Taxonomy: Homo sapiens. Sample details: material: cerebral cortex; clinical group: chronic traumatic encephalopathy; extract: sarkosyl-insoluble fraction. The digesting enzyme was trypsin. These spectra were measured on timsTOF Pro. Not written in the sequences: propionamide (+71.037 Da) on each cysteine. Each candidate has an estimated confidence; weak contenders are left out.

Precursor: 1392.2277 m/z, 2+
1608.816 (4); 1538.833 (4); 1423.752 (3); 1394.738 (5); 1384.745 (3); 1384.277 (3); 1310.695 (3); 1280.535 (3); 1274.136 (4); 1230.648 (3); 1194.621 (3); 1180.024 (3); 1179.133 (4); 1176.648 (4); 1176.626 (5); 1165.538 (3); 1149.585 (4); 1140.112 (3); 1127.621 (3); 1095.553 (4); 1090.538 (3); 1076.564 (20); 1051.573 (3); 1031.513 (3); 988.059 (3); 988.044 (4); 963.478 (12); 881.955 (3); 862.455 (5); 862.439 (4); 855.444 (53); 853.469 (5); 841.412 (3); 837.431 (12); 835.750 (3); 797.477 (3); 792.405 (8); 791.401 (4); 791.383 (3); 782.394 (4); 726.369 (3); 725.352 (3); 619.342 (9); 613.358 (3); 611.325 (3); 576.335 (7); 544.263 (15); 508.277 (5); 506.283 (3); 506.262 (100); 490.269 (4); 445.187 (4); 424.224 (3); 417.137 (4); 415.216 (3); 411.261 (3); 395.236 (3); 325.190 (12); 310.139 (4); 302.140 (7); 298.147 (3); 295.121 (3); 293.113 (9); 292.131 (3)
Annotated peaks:
292.131	y2-18
293.113	y2-17
302.140	b3
310.139	y2
325.190	internal PVQ
411.261	internal TIPV
415.216	b4
506.262	y4
544.263	b5
619.342	y5
791.401	y7
837.431	b8-18
855.444	b8
862.439	y8
963.478	y9
1051.573	b10
1076.564	y10
1394.738	b13
1608.816	b15
Ranked matches:
1. VSDIEPTIPVTELDVVLTAGDIPVQY (0.99)
Modified residues: none
Chemical formula: C126H203N27O43
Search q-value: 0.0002
From protein: Presequence protease, mitochondrial (PITRM1, Q5JRX3)
Residues: 562-587
Species: Homo sapiens
Peptide ends: one end was not made by the enzyme
Residues whose order the peaks leave open: V1-D3, P6-I8, P9-V10, T11-L13, D14-V15, G20-D21, P23-V24, Q25-Y26